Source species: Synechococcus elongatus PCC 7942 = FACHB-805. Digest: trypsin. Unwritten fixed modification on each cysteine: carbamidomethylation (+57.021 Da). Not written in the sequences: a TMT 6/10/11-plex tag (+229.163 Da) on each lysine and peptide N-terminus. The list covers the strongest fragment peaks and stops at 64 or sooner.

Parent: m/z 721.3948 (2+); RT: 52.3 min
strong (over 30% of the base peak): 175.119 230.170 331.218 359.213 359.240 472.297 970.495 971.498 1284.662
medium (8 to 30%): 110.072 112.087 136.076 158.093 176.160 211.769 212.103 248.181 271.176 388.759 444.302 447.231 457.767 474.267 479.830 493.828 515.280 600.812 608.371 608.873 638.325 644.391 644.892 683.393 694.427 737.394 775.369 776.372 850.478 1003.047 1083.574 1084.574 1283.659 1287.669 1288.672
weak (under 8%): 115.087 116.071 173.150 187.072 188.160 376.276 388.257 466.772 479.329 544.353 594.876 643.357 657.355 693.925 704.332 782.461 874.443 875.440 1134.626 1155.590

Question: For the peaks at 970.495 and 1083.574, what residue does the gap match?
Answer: They sit 113.079 apart, and that matches leucine or isoleucine (L/I) (residue mass 113.084).

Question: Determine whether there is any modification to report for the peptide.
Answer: The answer is no.

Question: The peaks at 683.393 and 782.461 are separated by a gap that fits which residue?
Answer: The match is valine (V): gap 99.068, residue mass 99.068.

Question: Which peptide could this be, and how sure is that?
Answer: EIPNVGEDALR
Confidence: 99%

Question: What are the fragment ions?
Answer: 112.09 (immonium R-NH3), 158.09 (y1-NH3), 175.12 (y1), 230.17 (intact tag), 271.18 (y2-NH3), 331.22 (a1), 359.21 (b1), 359.24 (y3), 444.30 (a2), 472.30 (b2), 474.27 (y4), 683.39 (b4), 782.46 (b5), 970.50 (y9), 971.50 (y9 iso1), 1083.57 (y10), 1084.57 (y10 iso1)
Likely co-fragmented peptide: SKTPLTEAVAAADSQGR (3+, m/z 720.74): 447.23 (y4), 704.33 (y7), 775.37 (y8), 874.44 (y9)